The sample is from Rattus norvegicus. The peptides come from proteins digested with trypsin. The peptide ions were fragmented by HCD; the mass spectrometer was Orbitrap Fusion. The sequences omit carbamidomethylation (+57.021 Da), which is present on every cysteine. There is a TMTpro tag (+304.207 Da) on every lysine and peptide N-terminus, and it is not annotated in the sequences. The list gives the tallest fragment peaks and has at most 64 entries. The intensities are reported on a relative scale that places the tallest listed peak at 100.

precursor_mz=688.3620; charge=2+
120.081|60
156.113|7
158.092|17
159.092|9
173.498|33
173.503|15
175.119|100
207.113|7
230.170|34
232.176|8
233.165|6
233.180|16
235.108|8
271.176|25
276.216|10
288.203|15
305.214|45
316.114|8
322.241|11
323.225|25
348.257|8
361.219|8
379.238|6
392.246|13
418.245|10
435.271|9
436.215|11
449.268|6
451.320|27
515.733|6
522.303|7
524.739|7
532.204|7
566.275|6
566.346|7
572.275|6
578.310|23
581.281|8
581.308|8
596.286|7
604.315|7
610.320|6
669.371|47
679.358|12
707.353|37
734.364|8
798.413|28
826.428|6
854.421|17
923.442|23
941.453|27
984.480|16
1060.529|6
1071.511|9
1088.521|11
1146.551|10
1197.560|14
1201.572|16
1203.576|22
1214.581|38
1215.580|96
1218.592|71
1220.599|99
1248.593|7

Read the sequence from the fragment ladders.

The precursor is at m/z 688.3620, its charge is 2+, and its neutral mass is 1374.709 Da.

From the C-terminus, the y series, with water plus one proton (19.018) as its origin:
y1 175.119: +156.101 = R
y2 288.203: +113.084 = L/I
y3 435.271: +147.068 = F
y4 522.303: +87.032 = S
y5 669.371: +147.068 = F
y6 798.413: +129.042 = E
y ion 984.480: +186.067 = a gap that may be W, or A + D, or E + G (this step gives no order)
Remaining mass between the last y ion and MH+: 391.24 = S with the terminal +304.21

b series from the N-terminal end, starting value H+ (1.007):
b1 392.246: +391.239 = S with the terminal +304.21
b2 449.268: +57.022 = G
b3 578.310: +129.042 = E
b4 707.353: +129.043 = E
b5 854.421: +147.068 = F
b6 941.453: +87.032 = S
b7 1088.521: +147.068 = F
From the final b ion to the whole peptide (MH+ minus water): 269.19 = a gap that may be L/I + R (this step gives no order)

Result: SGEEFSFLR, 1374.710 Da (calculated). The ladders do not distinguish L from I.

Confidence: almost certain
Fragment matches: immonium F 120.081, y1-NH3 158.092, y1 175.119, y2-NH3 271.176, y2 288.203, cleaved tag 305.214, GEE internal 316.114, b1 392.246, y3-NH3 418.245, y3 435.271, b2 449.268, y4 522.303, b3 578.310, y5 669.371, precursor-H2O++ 679.358, b4 707.353, y6 798.413, a5 826.428, b5 854.421, b6-H2O 923.442, b6 941.453, y8 984.480, a7 1060.529, b7 1088.521